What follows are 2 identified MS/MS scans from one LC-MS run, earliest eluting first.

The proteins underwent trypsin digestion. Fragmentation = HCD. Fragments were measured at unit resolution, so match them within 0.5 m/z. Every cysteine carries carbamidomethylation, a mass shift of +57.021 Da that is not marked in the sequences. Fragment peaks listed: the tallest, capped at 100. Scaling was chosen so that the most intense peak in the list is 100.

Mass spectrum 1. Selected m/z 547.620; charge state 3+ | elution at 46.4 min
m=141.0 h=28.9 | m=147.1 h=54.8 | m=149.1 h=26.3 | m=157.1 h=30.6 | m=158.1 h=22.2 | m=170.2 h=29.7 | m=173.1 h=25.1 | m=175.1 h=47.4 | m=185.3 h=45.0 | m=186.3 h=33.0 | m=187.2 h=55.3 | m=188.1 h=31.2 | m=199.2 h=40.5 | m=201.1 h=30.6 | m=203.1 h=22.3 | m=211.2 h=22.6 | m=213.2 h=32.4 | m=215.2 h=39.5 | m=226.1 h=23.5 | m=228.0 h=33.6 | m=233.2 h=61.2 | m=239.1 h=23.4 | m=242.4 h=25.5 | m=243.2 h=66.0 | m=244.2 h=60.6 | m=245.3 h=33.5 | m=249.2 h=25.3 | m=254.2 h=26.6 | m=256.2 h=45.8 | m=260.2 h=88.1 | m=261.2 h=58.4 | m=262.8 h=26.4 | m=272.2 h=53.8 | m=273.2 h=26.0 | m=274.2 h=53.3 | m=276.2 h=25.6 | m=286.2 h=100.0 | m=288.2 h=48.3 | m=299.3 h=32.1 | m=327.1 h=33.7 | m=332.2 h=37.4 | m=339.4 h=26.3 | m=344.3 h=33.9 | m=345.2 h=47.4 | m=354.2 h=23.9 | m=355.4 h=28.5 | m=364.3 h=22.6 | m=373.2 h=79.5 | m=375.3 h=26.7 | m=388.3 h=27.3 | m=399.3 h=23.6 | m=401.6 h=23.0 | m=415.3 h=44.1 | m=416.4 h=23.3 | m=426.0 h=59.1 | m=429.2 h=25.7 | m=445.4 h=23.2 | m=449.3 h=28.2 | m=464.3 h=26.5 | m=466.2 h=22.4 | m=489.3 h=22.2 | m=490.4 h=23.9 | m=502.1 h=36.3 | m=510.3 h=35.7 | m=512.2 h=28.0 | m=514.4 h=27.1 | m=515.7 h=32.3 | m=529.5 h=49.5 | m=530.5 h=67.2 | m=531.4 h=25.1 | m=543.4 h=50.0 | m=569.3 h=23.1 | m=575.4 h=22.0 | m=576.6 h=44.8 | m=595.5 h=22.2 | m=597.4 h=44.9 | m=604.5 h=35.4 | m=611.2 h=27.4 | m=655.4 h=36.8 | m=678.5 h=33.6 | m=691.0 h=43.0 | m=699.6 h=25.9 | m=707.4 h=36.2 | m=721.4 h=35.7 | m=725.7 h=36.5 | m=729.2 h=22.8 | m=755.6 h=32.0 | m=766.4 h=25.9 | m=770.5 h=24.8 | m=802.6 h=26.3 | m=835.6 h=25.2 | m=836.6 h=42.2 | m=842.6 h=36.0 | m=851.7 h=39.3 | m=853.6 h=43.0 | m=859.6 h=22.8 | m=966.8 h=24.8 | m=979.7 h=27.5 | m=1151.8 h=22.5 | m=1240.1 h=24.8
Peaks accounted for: 147.1 [y1 +K], 260.2 [y2 +L], 373.2 [y3 +L], 510.3 [y4 +H], 597.4 [y5 +S], 853.6 [y7 +QQ], 1151.8 [y10 +GQL], 576.6 [y10++], 655.4 [y12++ +AS], 691.0 [y13++ +A], 755.6 [y14++ +Q(+0.98)], 332.2 [b3 +MQ(+0.98)A], 233.2 [a2], 243.2 [b2-H2O or y2-NH3]
Top candidate: MQ(+0.98)AASGQLQQSHLLK, probability 95%
Modified residues: deamidation on Q2
Chemical formula: C69H117N21O23S

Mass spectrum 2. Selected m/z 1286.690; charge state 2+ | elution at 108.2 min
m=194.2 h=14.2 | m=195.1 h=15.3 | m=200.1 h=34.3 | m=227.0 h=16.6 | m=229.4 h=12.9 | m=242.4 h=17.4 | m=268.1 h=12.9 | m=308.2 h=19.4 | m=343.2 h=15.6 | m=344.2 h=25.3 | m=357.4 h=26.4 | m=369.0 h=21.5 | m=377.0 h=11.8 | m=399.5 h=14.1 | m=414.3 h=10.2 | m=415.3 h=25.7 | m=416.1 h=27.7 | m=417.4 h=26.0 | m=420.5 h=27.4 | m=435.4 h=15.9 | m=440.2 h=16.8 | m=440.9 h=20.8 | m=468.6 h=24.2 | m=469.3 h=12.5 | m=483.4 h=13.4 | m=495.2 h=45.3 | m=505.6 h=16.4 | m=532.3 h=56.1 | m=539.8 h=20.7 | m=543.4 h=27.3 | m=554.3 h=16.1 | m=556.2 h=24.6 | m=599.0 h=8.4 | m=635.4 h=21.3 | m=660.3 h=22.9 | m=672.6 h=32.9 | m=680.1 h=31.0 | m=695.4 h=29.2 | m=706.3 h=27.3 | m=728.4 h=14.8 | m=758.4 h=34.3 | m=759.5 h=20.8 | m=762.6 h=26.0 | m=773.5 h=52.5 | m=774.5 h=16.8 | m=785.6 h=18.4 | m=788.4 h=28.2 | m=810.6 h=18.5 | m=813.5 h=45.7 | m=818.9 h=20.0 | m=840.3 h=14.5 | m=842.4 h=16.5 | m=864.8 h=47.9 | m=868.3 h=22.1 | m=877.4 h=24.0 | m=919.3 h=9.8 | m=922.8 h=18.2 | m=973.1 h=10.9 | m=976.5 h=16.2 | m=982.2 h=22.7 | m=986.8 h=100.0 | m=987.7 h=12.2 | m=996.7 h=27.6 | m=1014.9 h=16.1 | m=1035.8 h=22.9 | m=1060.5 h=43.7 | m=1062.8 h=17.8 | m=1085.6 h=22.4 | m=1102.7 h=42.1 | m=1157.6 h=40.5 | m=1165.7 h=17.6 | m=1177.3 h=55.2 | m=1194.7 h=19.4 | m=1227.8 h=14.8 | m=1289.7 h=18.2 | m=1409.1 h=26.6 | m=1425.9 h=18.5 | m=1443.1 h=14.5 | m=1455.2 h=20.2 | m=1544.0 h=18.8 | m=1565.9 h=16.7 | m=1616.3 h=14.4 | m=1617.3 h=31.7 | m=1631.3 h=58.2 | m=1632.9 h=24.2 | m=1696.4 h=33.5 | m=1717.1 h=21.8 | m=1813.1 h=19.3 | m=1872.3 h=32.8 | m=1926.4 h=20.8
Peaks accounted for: 435.4 [y3 +IM(+15.99)R], 532.3 [y4 +P], 986.8 [y8], 1443.1 [y12], 1544.0 [y13 +T], 1631.3 [y14 +S], 1872.3 [y16 +IQ], 242.4 [b2 +IQ], 343.2 [b3 +T], 813.5 [b7], 1926.4 [b17], 417.4 [y3-H2O], 1425.9 [y12-NH3], 554.3 [b5-NH3], 543.4 [a5], 672.6 [a6], 785.6 [a7], 987.7 [y8 isotope]
Top candidate: IQTIDEIQSTETLIVLQNPIM(+15.99)R as its M+1 isotope, probability 99%
Modified residues: oxidation on M21
Chemical formula: C111H191N29O38S